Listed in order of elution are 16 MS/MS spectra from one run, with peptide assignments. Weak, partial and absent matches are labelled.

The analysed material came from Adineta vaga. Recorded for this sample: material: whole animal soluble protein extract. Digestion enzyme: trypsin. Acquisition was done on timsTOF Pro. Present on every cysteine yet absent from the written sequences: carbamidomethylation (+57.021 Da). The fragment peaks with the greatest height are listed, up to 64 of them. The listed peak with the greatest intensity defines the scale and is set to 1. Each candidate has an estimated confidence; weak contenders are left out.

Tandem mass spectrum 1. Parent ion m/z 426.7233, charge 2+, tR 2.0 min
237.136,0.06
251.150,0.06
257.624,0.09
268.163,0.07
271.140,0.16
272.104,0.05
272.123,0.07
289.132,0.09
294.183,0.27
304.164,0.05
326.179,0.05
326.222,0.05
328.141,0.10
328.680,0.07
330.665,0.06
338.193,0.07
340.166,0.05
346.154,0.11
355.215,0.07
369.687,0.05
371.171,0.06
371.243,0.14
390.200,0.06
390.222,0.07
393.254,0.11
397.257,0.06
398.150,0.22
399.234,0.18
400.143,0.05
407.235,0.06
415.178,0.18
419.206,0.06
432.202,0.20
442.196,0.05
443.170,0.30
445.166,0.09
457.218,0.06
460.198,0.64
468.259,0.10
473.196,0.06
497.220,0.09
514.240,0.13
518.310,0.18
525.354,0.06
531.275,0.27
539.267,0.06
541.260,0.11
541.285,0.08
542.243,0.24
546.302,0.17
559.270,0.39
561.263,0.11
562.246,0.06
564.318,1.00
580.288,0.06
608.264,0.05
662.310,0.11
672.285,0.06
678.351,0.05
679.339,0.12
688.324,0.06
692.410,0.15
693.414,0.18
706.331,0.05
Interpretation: CKGNVFK - 99%
Error: -0.4 ppm
Matched intensity: 55%
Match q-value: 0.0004
Precursor neutral mass: 851.432 Da
Residues whose order the peaks leave open: none
Annotation:
internal-GNV 271.140
b2-NH3 272.104
b2 289.132
y2 294.183
b3-H2O 328.141
y6-NH3^2 338.193
b3 346.154
y3 393.254
internal-KGNV 399.234
a4 432.202
b4-NH3 443.170
b4 460.198
a5 531.275
b5-H2O 541.260
b5-NH3 542.243
b5 559.270
y5 564.318
b6-H2O 688.324
y6 692.410
b6 706.331

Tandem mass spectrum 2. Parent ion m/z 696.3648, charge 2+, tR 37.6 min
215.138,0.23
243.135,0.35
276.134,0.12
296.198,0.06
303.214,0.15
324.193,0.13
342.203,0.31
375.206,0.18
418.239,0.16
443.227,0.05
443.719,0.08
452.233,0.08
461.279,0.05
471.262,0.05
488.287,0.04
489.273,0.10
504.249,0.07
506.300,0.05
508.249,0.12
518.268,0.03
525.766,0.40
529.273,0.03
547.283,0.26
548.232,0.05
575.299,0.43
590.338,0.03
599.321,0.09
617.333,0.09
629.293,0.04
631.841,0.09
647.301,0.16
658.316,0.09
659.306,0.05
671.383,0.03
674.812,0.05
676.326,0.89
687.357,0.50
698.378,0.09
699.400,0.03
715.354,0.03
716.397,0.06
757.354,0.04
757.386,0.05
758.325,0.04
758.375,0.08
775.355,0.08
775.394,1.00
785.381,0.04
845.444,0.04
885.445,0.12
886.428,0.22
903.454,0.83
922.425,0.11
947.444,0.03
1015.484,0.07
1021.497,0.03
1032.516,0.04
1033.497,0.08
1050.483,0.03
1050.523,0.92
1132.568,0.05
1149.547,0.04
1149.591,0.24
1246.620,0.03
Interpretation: ELVFQVEEDRK - 99%
Error: +4.2 ppm
Matched intensity: 87%
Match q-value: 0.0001
Precursor neutral mass: 1390.715 Da
Residues whose order the peaks leave open: R10-K11
Annotation:
a2 215.138
b2 243.135
internal-FQ 276.134
y2 303.214
b3-H2O 324.193
b3 342.203
internal-VFQ 375.206
y3 418.239
y7-H2O^2 443.227
y7-NH3^2 443.719
y7^2 452.233
a4 461.279
b4-H2O 471.262
internal-LVFQ 488.287
b4 489.273
internal-FQVE 504.249
y8^2 525.766
y4-H2O 529.273
y4 547.283
y9^2 575.299
b5-H2O 599.321
b5 617.333
y10^2 631.841
y5-H2O 658.316
y5-NH3 659.306
y5 676.326
prec-H2O^2 687.357
b6 716.397
y6-H2O 757.386
y6-NH3 758.375
y6 775.394
b7 845.444
y7-H2O 885.445
y7-NH3 886.428
y7 903.454
y8-H2O 1032.516
y8-NH3 1033.497
y8 1050.523
y9-NH3 1132.568
y9 1149.591

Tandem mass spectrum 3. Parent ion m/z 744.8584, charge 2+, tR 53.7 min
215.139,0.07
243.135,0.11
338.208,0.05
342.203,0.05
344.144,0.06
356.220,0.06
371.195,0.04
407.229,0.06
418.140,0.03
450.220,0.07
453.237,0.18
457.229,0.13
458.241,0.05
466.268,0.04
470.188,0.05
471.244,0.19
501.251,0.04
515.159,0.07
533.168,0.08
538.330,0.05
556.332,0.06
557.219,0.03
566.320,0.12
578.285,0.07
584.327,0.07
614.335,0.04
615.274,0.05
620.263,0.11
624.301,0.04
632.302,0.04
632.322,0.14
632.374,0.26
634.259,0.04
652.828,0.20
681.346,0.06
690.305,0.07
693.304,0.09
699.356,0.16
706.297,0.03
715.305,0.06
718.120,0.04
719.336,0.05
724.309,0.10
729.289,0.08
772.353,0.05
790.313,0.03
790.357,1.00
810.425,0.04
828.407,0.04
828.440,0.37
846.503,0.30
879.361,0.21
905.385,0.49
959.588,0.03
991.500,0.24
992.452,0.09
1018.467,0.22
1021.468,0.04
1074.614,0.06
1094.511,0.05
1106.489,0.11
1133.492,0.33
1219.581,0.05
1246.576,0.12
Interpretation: ELLDLDPDQESSK - 99%
Error: +2.1 ppm
Matched intensity: 54%
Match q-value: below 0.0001
Precursor neutral mass: 1487.702 Da
Residues whose order the peaks leave open: E1-L2, E10-K13
Annotation:
a2 215.139
b2 243.135
b3-H2O 338.208
internal-LLD 342.203
internal-DLD 344.144
b3 356.220
y4 450.220
b4-H2O 453.237
internal-LDLD 457.229
internal-PDQE 470.188
b4 471.244
a5 556.332
internal-PDQES 557.219
b5-H2O 566.320
y5 578.285
b5 584.327
y11-NH3^2 615.274
b6-H2O 681.346
y6 693.304
b6 699.356
y7-H2O 772.353
y7 790.357
y8 905.385
y9 1018.467
y10 1133.492
y11 1246.576

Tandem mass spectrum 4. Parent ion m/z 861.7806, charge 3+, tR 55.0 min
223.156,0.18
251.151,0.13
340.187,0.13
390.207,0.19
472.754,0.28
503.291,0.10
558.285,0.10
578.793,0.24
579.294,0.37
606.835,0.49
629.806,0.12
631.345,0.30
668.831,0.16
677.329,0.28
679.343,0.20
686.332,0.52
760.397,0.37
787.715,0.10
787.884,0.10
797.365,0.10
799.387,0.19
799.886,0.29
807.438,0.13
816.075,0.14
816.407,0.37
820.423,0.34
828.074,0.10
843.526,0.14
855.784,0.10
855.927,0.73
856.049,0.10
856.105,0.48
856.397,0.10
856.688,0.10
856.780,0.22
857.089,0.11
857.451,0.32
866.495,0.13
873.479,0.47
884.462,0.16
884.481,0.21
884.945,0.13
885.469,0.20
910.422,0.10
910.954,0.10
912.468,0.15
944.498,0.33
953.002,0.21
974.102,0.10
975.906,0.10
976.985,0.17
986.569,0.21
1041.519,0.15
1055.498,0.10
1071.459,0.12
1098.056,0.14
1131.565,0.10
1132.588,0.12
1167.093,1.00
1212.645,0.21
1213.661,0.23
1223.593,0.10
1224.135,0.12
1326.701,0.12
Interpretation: HLADELHKPDTNPEILEQLSQR - 99%
Error: +4.3 ppm
Matched intensity: 66%
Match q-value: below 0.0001
Precursor neutral mass: 2582.320 Da
Residues whose order the peaks leave open: H1-L2, D4-L6, P9-D10, P13-E14, S20-R22
Annotation:
a2 223.156
b2 251.151
internal-PEI 340.187
y3 390.207
b8^2 472.754
y4 503.291
b10^2 578.793
y10^2 606.835
y5 631.345
b12-H2O^2 677.329
b6 679.343
b12^2 686.332
y6 760.397
b14^2 799.387
b14^2 13C 799.886
b7 816.407
y14^2 820.423
prec-H2O^3 855.784
b15^2 855.927
prec-NH3^3 856.105
y7 873.479
y15^2 884.462
b16^2 912.468
b8 944.498
y16^2 953.002
b17^2 976.985
y8 986.569
y19^2 1131.565
y20^2 1167.093
y10 1212.645
y11 1326.701

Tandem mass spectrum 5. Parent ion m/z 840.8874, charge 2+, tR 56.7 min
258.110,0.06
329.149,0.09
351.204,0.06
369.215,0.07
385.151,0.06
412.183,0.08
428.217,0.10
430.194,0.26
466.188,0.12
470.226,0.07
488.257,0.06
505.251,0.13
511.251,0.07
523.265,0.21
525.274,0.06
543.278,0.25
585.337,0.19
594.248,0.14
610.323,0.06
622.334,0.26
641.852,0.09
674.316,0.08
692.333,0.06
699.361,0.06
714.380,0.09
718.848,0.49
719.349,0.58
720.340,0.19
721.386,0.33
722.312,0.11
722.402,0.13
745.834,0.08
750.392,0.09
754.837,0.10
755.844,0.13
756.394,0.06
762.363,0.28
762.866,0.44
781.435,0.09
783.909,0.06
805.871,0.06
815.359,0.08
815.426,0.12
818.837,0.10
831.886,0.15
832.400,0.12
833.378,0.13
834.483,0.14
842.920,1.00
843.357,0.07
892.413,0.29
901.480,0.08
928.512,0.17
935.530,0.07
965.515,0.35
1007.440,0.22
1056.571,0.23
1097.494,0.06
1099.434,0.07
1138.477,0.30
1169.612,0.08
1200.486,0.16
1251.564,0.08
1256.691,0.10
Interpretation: TAQELMDGLQQCMR - 90%
Error: +10.3 ppm
Matched intensity: 21%
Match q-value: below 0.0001
Precursor neutral mass: 1679.760 Da
Residues whose order the peaks leave open: T1-A2, Q3-E4, G8-L9, C12-R14
Annotation:
b4-H2O 412.183
b4 430.194
y3 466.188
b5 543.278
y4 594.248
b6 674.316
y5 722.312
y12-H2O^2 745.834
y12^2 754.837
y7 892.413
y8 1007.440
y9 1138.477
y10 1251.564

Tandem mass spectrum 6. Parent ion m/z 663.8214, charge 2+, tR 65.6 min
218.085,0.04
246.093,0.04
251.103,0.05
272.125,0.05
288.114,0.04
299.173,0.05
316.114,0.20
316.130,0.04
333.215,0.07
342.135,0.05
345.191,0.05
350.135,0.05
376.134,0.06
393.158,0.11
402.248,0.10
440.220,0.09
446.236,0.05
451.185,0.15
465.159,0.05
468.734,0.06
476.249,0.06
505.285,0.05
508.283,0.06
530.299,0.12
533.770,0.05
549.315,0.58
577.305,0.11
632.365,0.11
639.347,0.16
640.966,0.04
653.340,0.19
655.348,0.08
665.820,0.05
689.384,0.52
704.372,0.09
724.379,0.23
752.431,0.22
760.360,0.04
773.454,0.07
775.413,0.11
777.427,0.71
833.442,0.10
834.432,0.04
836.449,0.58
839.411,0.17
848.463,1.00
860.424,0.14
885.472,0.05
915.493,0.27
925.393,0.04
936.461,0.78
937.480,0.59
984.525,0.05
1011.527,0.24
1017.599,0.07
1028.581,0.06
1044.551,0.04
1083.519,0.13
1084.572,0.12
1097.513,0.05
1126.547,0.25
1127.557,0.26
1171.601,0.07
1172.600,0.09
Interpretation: AEDYADLFVQR - 99%
Error: +2.3 ppm
Matched intensity: 34%
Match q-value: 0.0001
Precursor neutral mass: 1325.628 Da
Residues whose order the peaks leave open: A1-E2, D6-L7, V9-R11
Annotation:
b3 316.114
internal-DYA 350.135
y3 402.248
internal-DYAD 465.159
y4 549.315
y6 777.427
y7 848.463
b8 925.393
y8 1011.527
y9 1126.547
y9 13C 1127.557

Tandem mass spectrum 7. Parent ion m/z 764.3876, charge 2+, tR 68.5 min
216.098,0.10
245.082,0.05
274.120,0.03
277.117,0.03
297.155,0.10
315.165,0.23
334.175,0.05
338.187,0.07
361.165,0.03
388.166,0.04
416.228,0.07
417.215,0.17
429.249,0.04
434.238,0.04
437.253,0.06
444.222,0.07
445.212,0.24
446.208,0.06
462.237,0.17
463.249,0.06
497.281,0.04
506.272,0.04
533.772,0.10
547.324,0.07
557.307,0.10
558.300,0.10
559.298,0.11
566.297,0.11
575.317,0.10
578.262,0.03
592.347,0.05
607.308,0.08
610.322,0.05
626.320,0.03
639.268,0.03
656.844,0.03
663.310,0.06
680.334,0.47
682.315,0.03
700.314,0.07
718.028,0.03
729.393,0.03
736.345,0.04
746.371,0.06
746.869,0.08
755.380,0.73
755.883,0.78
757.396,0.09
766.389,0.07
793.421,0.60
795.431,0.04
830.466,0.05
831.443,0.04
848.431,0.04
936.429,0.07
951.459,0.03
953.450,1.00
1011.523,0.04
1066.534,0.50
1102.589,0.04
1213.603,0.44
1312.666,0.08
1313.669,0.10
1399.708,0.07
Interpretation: QSVFLCLNEVYR - 99%
Error: +3.6 ppm
Matched intensity: 81%
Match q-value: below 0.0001
Precursor neutral mass: 1526.761 Da
Residues whose order the peaks leave open: Y11-R12
Annotation:
b2 216.098
internal-LC 274.120
b3-H2O 297.155
b3 315.165
internal-SVF 334.175
y2 338.187
internal-CLN 388.166
a4 434.238
y3 437.253
b4-H2O 444.222
b4-NH3 445.212
b4 462.237
y8^2 533.772
a5 547.324
b5-H2O 557.307
b5-NH3 558.300
y4 566.297
b5 575.317
y9^2 607.308
y10^2 656.844
y5-NH3 663.310
y5 680.334
prec-H2O^2 755.380
prec-NH3^2 755.883
y6 793.421
b7 848.431
y7-NH3 936.429
y7 953.450
y8 1066.534
y9 1213.603
y10 1312.666
y10 13C 1313.669
y11 1399.708

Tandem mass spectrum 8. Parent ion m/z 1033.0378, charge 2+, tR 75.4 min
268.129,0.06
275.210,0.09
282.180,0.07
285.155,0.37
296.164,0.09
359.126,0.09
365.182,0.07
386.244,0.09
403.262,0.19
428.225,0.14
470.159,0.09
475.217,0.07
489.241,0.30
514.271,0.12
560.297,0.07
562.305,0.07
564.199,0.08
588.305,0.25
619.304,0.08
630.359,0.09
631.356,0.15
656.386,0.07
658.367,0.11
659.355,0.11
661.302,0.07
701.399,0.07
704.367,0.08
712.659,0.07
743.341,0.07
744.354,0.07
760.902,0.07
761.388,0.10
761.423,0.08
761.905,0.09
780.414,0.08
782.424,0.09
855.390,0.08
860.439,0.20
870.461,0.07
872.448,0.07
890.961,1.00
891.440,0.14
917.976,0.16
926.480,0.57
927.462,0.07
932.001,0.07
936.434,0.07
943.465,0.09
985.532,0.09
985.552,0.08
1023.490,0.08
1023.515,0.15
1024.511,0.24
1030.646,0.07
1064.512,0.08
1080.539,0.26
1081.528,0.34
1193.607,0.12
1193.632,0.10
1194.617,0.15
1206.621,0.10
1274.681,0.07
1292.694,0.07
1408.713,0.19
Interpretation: NVAPYLDVLGYVENDQKK - 99%
Error: +4.0 ppm
Matched intensity: 56%
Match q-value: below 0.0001
Precursor neutral mass: 2064.061 Da
Residues whose order the peaks leave open: N1-V2, P4-Y5, E13-D15
Annotation:
b3-NH3 268.129
y2 275.210
b3 285.155
b4-NH3 365.182
y3-NH3 386.244
y3 403.262
y10-H2O^2 588.305
a6 630.359
b6 658.367
y12^2 704.367
y6-NH3 744.354
y13^2 760.902
y6 761.388
y7 860.439
b8 872.448
y15^2 890.961
y16-NH3^2 917.976
y16^2 926.480
b9 985.532
y8 1023.515
prec-NH3^2 1024.511
y9 1080.539
y10 1193.607
y10 13C 1194.617
y11-H2O 1274.681
y11 1292.694

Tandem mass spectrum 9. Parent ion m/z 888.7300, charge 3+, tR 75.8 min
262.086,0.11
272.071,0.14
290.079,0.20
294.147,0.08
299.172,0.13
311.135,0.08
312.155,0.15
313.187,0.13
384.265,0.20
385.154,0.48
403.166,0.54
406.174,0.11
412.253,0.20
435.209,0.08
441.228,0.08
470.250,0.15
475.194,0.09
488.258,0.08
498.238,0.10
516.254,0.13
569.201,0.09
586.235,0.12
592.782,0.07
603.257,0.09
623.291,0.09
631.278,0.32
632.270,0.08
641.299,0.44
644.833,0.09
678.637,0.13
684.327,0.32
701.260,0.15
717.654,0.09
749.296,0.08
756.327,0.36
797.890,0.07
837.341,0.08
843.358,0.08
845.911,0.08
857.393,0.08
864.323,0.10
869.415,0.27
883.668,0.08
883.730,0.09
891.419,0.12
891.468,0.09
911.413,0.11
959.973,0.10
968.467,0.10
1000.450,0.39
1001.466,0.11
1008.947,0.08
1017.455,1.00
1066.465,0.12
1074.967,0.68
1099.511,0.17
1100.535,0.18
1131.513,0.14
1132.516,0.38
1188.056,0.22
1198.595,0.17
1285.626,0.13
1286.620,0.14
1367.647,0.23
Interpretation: ECLIDPDMNQYSVVMLDEAHER - 99%
Error: +0.6 ppm
Matched intensity: 63%
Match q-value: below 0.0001
Precursor neutral mass: 2663.168 Da
Residues whose order the peaks leave open: E1-C2, P6-D7, N9-Y11, E18-A19, H20-R22
Annotation:
a2 262.086
b2-H2O 272.071
b2 290.079
b3-H2O 385.154
b3 403.166
internal-NQY 406.174
y7^2 435.209
y3 441.228
a4 488.258
b4-H2O 498.238
b4 516.254
y5-H2O 623.291
b5 631.278
y5 641.299
internal-PDMNQY 749.296
y6 756.327
b7 843.358
y14^2 845.911
y7 869.415
y15^2 911.413
y8 1000.450
y17-NH3^2 1008.947
y17^2 1017.455
y18-NH3^2 1066.465
y18^2 1074.967
y9 1099.511
y19^2 1131.513
y20^2 1188.056
y10 1198.595
y11 1285.626
y11 13C 1286.620

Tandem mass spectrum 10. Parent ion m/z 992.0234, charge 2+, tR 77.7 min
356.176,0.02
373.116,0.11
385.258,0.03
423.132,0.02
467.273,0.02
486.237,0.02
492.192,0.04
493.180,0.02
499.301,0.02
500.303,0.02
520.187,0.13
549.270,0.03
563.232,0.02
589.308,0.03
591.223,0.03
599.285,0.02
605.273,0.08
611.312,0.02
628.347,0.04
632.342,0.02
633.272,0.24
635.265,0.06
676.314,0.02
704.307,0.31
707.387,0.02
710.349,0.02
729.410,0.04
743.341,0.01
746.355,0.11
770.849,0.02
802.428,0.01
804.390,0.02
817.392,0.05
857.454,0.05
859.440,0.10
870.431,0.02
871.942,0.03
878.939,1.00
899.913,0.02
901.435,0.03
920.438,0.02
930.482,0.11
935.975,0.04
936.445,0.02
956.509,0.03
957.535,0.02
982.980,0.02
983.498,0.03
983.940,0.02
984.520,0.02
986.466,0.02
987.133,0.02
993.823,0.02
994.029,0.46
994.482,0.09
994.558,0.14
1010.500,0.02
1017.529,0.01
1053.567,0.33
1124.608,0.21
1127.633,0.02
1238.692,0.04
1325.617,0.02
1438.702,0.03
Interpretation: LIPCDFIAPVETQNPIR - 99%
Error: +1.4 ppm
Matched intensity: 62%
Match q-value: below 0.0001
Precursor neutral mass: 1982.032 Da
Residues whose order the peaks leave open: P3-D5, E11-Q13, P15-R17
Annotation:
internal-PCD 373.116
y3 385.258
internal-CDF 423.132
y4 499.301
internal-PCDF 520.187
b5 599.285
internal-PCDFI 633.272
internal-PCDFIA 704.307
b6 746.355
y7 857.454
b7 859.440
y15-NH3^2 870.431
y15^2 878.939
b8 930.482
y8 956.509
prec-NH3^2 983.498
y9 1053.567
y10 1124.608

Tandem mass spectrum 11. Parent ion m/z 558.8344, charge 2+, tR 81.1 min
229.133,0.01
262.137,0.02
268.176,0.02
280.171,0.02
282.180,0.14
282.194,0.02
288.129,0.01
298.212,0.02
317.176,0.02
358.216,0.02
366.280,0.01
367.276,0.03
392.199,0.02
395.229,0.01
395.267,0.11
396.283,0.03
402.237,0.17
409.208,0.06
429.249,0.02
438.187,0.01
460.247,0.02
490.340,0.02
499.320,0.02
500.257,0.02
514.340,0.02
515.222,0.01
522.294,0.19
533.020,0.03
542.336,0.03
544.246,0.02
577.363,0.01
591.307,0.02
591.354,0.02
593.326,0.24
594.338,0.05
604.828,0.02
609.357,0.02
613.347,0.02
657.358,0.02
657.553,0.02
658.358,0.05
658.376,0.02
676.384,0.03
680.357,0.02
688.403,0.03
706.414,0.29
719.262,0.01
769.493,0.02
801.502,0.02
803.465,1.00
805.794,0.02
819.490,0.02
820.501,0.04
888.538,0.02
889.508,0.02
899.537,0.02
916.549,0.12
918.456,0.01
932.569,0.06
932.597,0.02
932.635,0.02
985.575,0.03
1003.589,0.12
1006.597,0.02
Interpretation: LSIPLAIFDK - 99%
Error: -4.3 ppm
Matched intensity: 72%
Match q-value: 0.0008
Precursor neutral mass: 1115.654 Da
Residues whose order the peaks leave open: D9-K10
Annotation:
y2 262.137
internal-PLA 282.180
internal-LAI 298.212
internal-IPLA 395.267
y7^2 402.237
y3 409.208
y4 522.294
internal-PLAIF 542.336
b6-H2O 577.363
y5 593.326
internal-PLAIFD 657.358
y6-H2O 688.403
y6 706.414
y7 803.465
y8 916.549
y9-H2O 985.575
y9 1003.589

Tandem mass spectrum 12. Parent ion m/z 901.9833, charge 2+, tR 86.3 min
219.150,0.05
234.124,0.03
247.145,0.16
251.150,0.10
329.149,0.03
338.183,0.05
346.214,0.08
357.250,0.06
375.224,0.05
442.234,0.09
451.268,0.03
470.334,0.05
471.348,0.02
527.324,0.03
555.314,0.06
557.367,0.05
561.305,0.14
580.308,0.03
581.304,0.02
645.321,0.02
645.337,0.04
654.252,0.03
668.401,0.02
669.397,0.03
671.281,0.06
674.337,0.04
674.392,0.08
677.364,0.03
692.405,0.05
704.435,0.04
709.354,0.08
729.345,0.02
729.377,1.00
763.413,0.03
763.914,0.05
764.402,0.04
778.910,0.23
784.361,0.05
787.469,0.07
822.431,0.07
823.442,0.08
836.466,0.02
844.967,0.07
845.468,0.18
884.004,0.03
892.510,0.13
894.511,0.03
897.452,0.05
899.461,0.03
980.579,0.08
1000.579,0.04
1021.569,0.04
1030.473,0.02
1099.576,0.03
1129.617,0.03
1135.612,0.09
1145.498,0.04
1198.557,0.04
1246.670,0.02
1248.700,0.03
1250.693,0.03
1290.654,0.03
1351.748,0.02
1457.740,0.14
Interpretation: VFVPACENVLLWDLK - 99%
Error: +4.6 ppm
Matched intensity: 49%
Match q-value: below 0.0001
Precursor neutral mass: 1801.952 Da
Residues whose order the peaks leave open: V1-F2, P4-A5, N8-V9, D13-K15
Annotation:
a2 219.150
b2 247.145
b3 346.214
y3 375.224
y4 561.305
y10^2 645.337
internal-PACENV 671.281
b6 674.337
y5 674.392
y12^2 729.377
y13^2 778.910
y6 787.469
y8 1000.579
y9 1129.617
y12 1457.740
Looks chimeric with: IHSLEEIYLFSLPIK, 2+, precursor 901.51. Ions: b2 251.150, b3 338.183, y3 357.250, b4 451.268, y4 470.334, y5 557.367, b5 580.308, y6 704.435, b6 709.354, b7 822.431, y8 980.579, y11 1351.748

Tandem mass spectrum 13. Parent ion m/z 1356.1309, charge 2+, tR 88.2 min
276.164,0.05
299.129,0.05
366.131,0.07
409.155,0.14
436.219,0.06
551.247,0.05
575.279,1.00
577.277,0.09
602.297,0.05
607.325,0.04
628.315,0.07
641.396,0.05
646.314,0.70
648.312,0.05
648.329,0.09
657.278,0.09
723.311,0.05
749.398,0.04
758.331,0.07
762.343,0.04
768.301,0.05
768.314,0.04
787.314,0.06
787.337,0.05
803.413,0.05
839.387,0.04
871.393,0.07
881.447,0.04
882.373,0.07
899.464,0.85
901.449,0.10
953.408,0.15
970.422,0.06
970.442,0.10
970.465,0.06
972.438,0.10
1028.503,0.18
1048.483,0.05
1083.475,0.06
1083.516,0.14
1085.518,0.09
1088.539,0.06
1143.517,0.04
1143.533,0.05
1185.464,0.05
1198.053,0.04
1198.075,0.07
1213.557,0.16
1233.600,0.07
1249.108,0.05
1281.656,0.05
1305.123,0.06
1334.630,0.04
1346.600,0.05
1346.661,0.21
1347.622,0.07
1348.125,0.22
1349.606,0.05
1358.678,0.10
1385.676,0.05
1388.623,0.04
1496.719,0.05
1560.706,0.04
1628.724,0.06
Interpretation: MYNFTELAIELNEGEPDVAPTDSR - 90%
Error: +1.5 ppm
Matched intensity: 39%
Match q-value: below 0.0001
Precursor neutral mass: 2710.247 Da
Residues whose order the peaks leave open: M1-N3, F4-T5, E6-A8, E10-E13, G14-V18, P20-R24
Annotation:
b3 409.155
y5 575.279
y6-H2O 628.315
y6 646.314
b5 657.278
b6-H2O 768.301
b7-NH3 882.373
b8-NH3 953.408
b8 970.442
b9 1083.516
y11 1143.533
prec-NH3^2 1347.622
y15 1628.724

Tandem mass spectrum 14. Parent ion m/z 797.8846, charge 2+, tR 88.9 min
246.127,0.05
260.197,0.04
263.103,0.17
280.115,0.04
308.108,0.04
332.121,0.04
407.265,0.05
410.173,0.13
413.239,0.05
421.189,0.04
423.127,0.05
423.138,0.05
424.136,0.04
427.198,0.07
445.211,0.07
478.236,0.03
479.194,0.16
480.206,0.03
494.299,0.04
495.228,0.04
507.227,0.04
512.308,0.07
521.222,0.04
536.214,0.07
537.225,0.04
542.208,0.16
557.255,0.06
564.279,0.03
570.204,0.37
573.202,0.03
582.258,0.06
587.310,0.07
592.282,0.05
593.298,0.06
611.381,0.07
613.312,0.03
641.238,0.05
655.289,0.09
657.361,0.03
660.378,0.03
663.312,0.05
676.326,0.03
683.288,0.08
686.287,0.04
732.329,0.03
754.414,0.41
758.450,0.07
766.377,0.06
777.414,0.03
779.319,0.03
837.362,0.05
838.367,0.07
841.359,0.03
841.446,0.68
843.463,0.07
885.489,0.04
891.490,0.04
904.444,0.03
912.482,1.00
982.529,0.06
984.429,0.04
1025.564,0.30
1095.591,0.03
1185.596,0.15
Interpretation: FDFCIASPYSFLK - 99%
Error: +0.6 ppm
Matched intensity: 65%
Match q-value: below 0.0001
Precursor neutral mass: 1593.755 Da
Residues whose order the peaks leave open: F1-D2, L12-K13
Annotation:
y2 260.197
b2 263.103
internal-FC 308.108
y3 407.265
b3 410.173
internal-FCI 421.189
y4 494.299
internal-PYSF 495.228
internal-DFCI 536.214
a4 542.208
b4 570.204
y10^2 593.298
a5 655.289
y5 657.361
b5 683.288
y6 754.414
b7 841.359
y7 841.446
y8 912.482
y9 1025.564
y10 1185.596

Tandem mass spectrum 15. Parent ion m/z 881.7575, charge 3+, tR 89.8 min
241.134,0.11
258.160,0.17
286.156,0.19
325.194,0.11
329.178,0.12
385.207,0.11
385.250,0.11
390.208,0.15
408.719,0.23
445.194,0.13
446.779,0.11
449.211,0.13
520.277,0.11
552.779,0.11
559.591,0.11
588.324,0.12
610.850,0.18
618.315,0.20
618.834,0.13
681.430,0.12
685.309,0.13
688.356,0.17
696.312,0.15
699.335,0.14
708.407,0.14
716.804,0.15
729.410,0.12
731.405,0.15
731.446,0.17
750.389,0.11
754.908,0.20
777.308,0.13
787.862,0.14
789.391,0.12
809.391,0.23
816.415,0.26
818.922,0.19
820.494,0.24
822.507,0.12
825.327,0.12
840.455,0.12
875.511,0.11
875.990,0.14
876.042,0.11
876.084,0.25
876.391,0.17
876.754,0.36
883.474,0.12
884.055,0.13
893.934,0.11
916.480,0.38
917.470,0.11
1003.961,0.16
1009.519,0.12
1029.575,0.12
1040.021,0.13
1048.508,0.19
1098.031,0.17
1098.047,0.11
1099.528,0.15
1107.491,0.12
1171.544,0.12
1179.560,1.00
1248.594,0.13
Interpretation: WVYTDEIDEKQNEDFLLNLMK - 60%
Precursor neutral mass: 2642.251 Da
Annotation:
a2 258.160
b2 286.156
b3 449.211
y6 731.446
prec-NH3^3 876.084
y18^2 1098.031
y19^2 1179.560

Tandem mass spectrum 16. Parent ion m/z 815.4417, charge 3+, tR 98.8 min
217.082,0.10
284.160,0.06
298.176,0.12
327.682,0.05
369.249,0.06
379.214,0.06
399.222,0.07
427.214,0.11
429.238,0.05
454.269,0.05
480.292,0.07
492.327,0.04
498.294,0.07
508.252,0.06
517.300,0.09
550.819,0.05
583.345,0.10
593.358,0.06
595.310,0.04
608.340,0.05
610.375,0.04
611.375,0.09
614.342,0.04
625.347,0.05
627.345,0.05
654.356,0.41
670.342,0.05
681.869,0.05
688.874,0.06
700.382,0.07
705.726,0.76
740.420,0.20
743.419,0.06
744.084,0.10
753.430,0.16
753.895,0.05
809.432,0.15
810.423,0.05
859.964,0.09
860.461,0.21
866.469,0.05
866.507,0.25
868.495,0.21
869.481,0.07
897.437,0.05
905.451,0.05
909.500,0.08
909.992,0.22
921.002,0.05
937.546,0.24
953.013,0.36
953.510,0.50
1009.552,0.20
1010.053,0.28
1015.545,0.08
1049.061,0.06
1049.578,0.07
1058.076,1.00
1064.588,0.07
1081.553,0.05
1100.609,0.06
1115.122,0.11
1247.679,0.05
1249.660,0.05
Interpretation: TDIPLSVTLEQFYALVHQLEK - 99%
Error: +1.4 ppm
Matched intensity: 68%
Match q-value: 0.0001
Precursor neutral mass: 2443.303 Da
Residues whose order the peaks leave open: T1-D2, L9-Q11, Q18-K21
Annotation:
b2 217.082
internal-PLS 298.176
y5^2 327.682
a4 399.222
b4 427.214
internal-PLSVT 498.294
internal-HQLE 508.252
y4 517.300
y9^2 550.819
internal-PLSVTL 611.375
b6 627.345
y5 654.356
y18^3 705.726
y19^3 743.419
y6 753.430
y13^2 809.432
y14^2 859.964
y7 866.507
y15^2 909.500
y8 937.546
y16^2 953.013
y16^2 13C 953.510
y17^2 1009.552
y17^2 13C 1010.053
y18-H2O^2 1049.061
y18-NH3^2 1049.578
y18^2 1058.076
y9 1100.609
y10 1247.679